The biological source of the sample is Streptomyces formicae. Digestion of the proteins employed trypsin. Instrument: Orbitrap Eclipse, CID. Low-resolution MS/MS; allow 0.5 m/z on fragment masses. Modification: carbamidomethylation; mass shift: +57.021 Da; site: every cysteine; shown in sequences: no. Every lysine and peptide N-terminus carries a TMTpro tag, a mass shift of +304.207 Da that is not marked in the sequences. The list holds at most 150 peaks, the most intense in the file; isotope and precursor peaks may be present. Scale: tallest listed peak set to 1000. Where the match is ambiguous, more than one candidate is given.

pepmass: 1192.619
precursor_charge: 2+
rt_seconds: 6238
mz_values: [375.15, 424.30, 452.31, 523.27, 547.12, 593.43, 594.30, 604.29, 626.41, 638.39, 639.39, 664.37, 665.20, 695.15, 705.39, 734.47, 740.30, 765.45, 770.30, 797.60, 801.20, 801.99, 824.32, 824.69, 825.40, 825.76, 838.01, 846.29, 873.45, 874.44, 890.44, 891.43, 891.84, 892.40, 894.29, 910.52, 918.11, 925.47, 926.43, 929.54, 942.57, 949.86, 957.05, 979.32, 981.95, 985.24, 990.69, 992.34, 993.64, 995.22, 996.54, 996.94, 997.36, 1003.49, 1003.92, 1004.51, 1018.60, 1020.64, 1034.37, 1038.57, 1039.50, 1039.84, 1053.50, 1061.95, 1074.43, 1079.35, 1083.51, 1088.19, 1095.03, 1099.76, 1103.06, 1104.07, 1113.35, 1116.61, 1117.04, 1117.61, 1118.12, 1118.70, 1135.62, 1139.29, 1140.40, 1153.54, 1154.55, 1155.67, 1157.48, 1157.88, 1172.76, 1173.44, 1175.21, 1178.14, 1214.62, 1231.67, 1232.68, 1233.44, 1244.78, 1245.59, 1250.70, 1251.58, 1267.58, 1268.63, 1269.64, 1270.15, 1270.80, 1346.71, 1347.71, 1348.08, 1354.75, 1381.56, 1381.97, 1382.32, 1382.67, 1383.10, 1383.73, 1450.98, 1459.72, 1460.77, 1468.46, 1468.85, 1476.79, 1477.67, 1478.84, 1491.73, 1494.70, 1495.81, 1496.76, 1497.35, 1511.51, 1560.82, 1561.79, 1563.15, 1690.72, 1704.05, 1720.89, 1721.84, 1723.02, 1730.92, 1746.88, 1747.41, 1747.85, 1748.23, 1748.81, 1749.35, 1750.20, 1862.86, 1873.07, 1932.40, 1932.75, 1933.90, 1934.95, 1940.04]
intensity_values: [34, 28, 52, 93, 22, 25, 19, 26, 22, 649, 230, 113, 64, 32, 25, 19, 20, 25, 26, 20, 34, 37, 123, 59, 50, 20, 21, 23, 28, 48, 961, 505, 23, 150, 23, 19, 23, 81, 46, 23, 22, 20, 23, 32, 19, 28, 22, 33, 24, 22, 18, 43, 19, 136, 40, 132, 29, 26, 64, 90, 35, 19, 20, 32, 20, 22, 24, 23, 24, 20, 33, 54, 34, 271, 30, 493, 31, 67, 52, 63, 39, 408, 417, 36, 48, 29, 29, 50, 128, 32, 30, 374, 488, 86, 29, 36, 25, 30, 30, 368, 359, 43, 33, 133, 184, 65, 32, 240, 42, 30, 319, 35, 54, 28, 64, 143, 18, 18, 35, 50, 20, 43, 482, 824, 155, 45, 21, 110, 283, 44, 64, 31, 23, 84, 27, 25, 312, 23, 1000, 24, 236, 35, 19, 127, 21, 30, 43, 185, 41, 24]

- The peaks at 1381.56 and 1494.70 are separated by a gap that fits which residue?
  A difference of 113.14 is observed; it matches leucine or isoleucine (L/I), residue mass 113.08.

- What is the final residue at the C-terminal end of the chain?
  R, that is, arginine.

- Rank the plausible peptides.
  FADGETLDDLLPEAFATVR (very high)

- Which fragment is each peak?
  - y3, 375.15
- a1, 424.30
- b1, 452.31
- b2, 523.27
- y5, 593.43
- b3, 638.39
- b3 M+1, 639.39
- y6, 664.37
- y6 M+1, 665.20
- b5, 824.32
- y8-NH3, 873.45
- y8, 890.44
- y8 M+1, 891.43
- b6, 925.47
- b6 M+1, 926.43
- y9, 1003.49
- b7, 1038.57
- b7 M+1, 1039.50
- y10, 1116.61
- b8-H2O, 1135.62
- b8, 1153.54
- y11-NH3, 1214.62
- y11, 1231.67
- b9, 1268.63
- b9 M+1, 1269.64
- y12, 1346.71
- b10, 1381.56
- y13, 1459.72
- b11-H2O, 1476.79
- b11, 1494.70
- y14, 1560.82
- b13, 1720.89
- y16, 1746.88

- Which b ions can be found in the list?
  b1, b2, b3, b5, b6, b7, b8, b9, b10, b11 and b13.

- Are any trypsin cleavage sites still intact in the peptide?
  No missed cleavages.

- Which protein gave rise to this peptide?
  Protein translocase subunit SecA (secA, A0A291Q9L4), residues 52 to 70.

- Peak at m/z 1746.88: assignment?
  You are looking at y16 at m/z 1746.88, which corresponds to the last 16 residues (GETLDDLLPEAFATVR), charge 1+.